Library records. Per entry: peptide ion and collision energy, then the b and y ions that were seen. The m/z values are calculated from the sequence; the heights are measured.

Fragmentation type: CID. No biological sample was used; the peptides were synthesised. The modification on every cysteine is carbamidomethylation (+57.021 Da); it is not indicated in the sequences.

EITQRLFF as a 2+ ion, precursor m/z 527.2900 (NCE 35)
166.09 60 y1
243.13 15 b2
313.15 100 y2
314.67 14 b5++
344.18 4 b3
355.70 1 y5++
371.22 6 b6++
406.23 42 y6++
426.24 14 y3
444.75 99 b7++
462.77 4 y7++
472.24 3 b4
582.34 27 y4
628.34 9 b5
710.40 18 y5
741.43 51 b6
811.45 55 y6
888.49 60 b7

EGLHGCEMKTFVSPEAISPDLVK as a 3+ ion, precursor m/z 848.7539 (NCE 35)
359.27 3 y3
386.23 1 y7++
437.21 7 b4
474.29 2 y4
486.27 1 y9++
494.24 2 b5
521.73 3 b9++
534.80 39 y10++
571.34 13 y5
572.25 8 b10++
578.32 11 y11++
627.85 5 y12++
645.78 10 b11++
654.27 3 b6
658.38 27 y6
695.32 29 b12++
701.38 3 y13++
738.83 27 b13++
771.46 29 y7
783.31 9 b7
787.36 22 b14++
815.96 14 y15++
842.50 7 y8
881.48 7 y16++
887.40 15 b16++
914.35 18 b8
943.94 27 b17++
946.00 2 y17++
971.54 11 y9
987.46 7 b18++
1026.01 5 y18++
1035.98 3 b19++
1042.44 8 b9
1054.52 28 y19++
1068.59 100 y10
1093.50 10 b20++
1123.05 4 y20++
1143.49 3 b10
1150.04 3 b21++
1155.63 74 y11
1179.60 5 y21++
1199.57 9 b22++
1254.69 18 y12
1290.56 2 b11
1389.63 7 b12
1401.76 5 y13
1476.66 9 b13
1502.81 3 y14

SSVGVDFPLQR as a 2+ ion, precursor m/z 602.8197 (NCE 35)
175.12 2 y1
274.14 2 b3
303.18 2 y2
331.16 7 b4
416.26 2 y3
430.23 24 b5
437.74 2 y7++
466.25 2 y8++
513.31 51 y4
545.26 21 b6
559.30 3 y10++
660.38 41 y5
692.33 20 b7
775.41 100 y6
789.38 1 b8
874.48 13 y7
902.46 2 b9
931.50 38 y8
1030.57 6 y9

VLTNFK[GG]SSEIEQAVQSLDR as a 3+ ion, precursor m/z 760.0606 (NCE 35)
290.15 23 y2
309.66 1 y5++
314.21 4 b3
359.20 2 y6++
403.23 19 y3
409.23 1 b6++
428.25 6 b4
458.75 10 y8++
490.26 88 y4
496.26 2 b8++
523.27 7 y9++
575.32 17 b5
579.81 9 y10++
617.33 5 b10++
618.32 97 y5
644.33 3 y11++
681.85 15 b11++
687.85 6 y12++
717.39 97 y6
731.36 20 y13++
745.88 23 b12++
781.40 60 b13++
788.43 48 y7
817.46 26 b6
830.93 28 b14++
852.43 25 y14++
894.96 40 b15++
904.49 10 b7
916.48 35 y8
925.97 7 y15++
938.48 18 b16++
982.99 11 y16++
991.52 6 b8
995.02 19 b17++
1033.51 100 y17++
1045.53 19 y9
1052.53 13 b18++
1090.05 6 y18++
1120.56 12 b9
1158.61 4 y10
1233.65 11 b10
1362.69 6 b11
1490.75 1 b12
1561.79 1 b13
1660.85 1 b14

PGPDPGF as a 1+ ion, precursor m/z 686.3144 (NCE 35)
252.13 3 b3
320.16 17 y3
367.16 100 b4
464.21 1 b5
521.24 4 b6
532.24 10 y5
589.26 5 y6

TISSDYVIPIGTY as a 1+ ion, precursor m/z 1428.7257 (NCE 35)
453.23 3 y4
550.29 100 y5
663.37 35 y6
667.29 2 b6
762.44 8 y7
766.36 18 b7
879.45 67 b8
925.50 5 y8
976.50 14 b9
1040.53 3 y9
1089.58 36 b10
1127.56 3 y10
1146.60 12 b11
1214.59 8 y11
1247.65 62 b12

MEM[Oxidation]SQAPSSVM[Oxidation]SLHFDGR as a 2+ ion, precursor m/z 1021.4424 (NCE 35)
408.13 3 b3
494.24 10 y4
623.22 7 b5
631.29 34 y5
674.82 7 y12++
694.25 17 b6
710.34 3 y13++
744.38 10 y6
774.83 3 b14++
817.88 7 y15++
831.41 21 y7
878.34 3 b8
891.40 14 y16++
934.39 7 b17++
955.92 7 y17++
965.37 3 b9
978.45 21 y8
1064.44 3 b10
1077.51 3 y9
1164.55 7 y10
1251.58 7 y11
1348.63 100 y12
1411.59 7 b13
1419.67 28 y13
1548.65 14 b14
1634.76 3 y15
1810.74 14 b16

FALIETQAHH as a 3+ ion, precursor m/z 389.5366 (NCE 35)
156.08 2 y1
219.11 16 b2
297.14 4 y5++
332.20 4 b3
361.66 5 y6++
364.17 5 y3
418.21 16 y7++
445.28 2 b4
474.75 100 y8++
492.23 4 y4
510.27 24 y9++
574.32 2 b5
593.28 5 y5
722.32 7 y6

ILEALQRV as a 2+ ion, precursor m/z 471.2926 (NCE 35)
227.18 44 b2
274.19 11 y2
356.22 15 b3
358.21 7 y6++
402.25 28 y3
412.75 69 b7++
414.75 8 y7++
427.26 18 b4
515.33 21 y4
540.34 16 b5
586.37 32 y5
668.40 6 b6
715.41 100 y6
824.50 21 b7
828.49 5 y7

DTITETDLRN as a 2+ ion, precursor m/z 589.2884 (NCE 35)
217.08 6 b2
289.16 21 y2
330.17 12 b3
374.19 3 y6++
402.25 21 y3
424.71 2 y7++
431.21 18 b4
481.25 44 y8++
517.27 28 y4
523.26 60 b9++
531.77 5 y9++
560.26 26 b5
618.32 49 y5
661.30 18 b6
747.36 36 y6
776.33 10 b7
848.41 84 y7
889.41 16 b8
961.49 10 y8
1045.52 100 b9

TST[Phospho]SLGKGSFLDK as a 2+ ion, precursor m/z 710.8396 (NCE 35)
262.14 16 y2
333.68 3 y6++
370.10 9 b3
375.22 9 y3
378.17 1 b7++
426.23 7 y8++
450.20 3 b9++
457.13 6 b4
482.78 9 y9++
522.29 17 y4
523.73 14 b10++
526.29 60 y10++
570.22 5 b5
580.27 10 b11++
609.32 29 y5
616.80 100 y11++
627.24 5 b6
637.79 10 b12++
660.32 7 y12++
666.35 77 y6
755.33 13 b7
794.44 18 y7
812.35 26 b8
851.46 72 y8
899.39 3 b9
964.55 23 y9
1046.46 6 b10
1051.58 45 y10
1159.54 13 b11
1232.59 2 y11
1274.57 25 b12

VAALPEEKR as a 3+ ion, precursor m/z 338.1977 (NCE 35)
171.11 29 b2
216.63 4 y3++
303.21 2 y2
329.68 19 y5++
386.22 6 y6++
421.74 100 y7++
457.26 48 y8++
658.35 4 y5